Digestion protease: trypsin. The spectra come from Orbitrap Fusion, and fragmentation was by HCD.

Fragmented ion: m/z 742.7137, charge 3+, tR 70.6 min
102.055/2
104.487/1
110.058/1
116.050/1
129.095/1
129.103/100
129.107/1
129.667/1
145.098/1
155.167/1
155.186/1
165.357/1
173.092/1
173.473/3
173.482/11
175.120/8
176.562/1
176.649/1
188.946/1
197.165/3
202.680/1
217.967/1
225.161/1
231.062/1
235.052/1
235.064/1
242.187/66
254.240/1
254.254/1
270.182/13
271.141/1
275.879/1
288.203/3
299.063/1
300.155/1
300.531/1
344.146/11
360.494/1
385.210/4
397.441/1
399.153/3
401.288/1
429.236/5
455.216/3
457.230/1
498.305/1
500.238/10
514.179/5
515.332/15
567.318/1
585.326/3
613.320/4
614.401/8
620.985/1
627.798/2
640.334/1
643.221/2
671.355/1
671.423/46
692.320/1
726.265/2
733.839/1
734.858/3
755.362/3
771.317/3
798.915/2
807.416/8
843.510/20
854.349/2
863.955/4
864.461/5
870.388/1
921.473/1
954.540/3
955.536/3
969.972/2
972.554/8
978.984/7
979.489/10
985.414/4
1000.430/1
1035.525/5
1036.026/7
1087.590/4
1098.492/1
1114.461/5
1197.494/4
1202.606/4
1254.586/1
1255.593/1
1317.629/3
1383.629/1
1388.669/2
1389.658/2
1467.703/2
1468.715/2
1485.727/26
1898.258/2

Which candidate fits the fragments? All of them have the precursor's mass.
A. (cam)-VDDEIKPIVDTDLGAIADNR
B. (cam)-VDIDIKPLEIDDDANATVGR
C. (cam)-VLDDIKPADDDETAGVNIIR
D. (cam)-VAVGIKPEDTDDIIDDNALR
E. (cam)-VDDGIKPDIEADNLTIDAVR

(cam)-VLDDIKPADDDETAGVNIIR, candidate C. Matched fragment ions of the b and y series: 2 for A, 10 for B, 26 for C, 4 for D and 3 for E.

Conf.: probable
Peak identities:
m/z 175.120: y1
m/z 288.203: y2
m/z 401.288: y3
m/z 515.332: y4
m/z 614.401: y5
m/z 671.423: y6
m/z 843.510: y8
m/z 972.554: y9
m/z 1202.606: y11
m/z 1317.629: y12
m/z 1388.669: y13
m/z 1485.727: y14
m/z 807.416: y15++
m/z 863.955: y16++
m/z 921.473: y17++
m/z 978.984: y18++
m/z 1035.525: y19++
m/z 270.182: b2
m/z 385.210: b3
m/z 500.238: b4
m/z 613.320: b5
m/z 1254.586: b11
m/z 627.798: b11++
m/z 1383.629: b12
m/z 692.320: b12++
m/z 969.972: b18++
m/z 498.305: y4-NH3
m/z 954.540: y9-H2O
m/z 1467.703: y14-H2O
m/z 734.858: y14-NH3++
m/z 733.839: b13-H2O++
m/z 129.103: a1
m/z 242.187: a2
m/z 585.326: a5
m/z 145.098: internal TA-CO
m/z 173.092: internal TA
m/z 231.062: internal DD
m/z 271.141: internal GVN
m/z 344.146: internal LDD
m/z 399.153: internal PADD
m/z 457.230: internal LDDI
m/z 514.179: internal PADDD
m/z 643.221: internal PADDDE
m/z 102.055: immonium E
m/z 864.461: y16++ iso1
m/z 955.536: y9-H2O iso1
m/z 979.489: y18++ iso1
m/z 1036.026: y19++ iso1
m/z 1255.593: b11 iso1
m/z 1468.715: y14-H2O iso1